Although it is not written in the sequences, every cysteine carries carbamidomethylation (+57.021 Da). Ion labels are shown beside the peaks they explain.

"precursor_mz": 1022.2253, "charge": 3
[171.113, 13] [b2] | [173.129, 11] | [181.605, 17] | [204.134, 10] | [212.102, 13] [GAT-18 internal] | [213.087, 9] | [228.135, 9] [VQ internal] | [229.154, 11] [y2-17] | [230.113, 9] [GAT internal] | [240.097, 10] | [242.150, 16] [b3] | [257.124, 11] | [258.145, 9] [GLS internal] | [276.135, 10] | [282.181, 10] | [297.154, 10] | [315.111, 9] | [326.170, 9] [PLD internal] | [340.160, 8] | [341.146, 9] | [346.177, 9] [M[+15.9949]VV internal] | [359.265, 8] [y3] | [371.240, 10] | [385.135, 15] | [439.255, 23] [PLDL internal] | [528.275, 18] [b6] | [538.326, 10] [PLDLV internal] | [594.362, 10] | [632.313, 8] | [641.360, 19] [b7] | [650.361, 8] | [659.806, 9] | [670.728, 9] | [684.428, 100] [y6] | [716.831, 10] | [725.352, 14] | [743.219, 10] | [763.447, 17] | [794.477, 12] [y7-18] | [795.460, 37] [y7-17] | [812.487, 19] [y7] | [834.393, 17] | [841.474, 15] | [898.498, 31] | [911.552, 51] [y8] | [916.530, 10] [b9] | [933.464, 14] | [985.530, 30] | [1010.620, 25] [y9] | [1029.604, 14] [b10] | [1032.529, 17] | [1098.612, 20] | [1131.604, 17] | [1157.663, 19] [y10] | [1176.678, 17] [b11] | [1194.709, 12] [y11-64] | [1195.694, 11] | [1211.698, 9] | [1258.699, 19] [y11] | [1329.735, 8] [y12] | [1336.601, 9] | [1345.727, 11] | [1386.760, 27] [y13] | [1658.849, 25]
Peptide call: AVATNAIKFLFGGLSGMGATM[+15.9949]VVQPLDLVK
How sure: high
Also possible: none
Chemical formula: C139H230N34O39S2
Monoisotopic mass: 3063.6501 Da
Share of listed intensity explained: 54%
Bond coverage: 16 of 29
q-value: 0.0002
Taxon: Drosophila melanogaster

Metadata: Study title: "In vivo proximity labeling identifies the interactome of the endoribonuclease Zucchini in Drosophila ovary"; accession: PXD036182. The sample comes from Drosophila melanogaster. The sample: material: ovary; genotype: transgenic Zucchini-TurboID; treatment: bait: Zucchini-TurboID; extract: streptavidin-enriched biotinylated peptides. Protease: trypsin. Spectra were recorded on Orbitrap Eclipse using HCD fragmentation.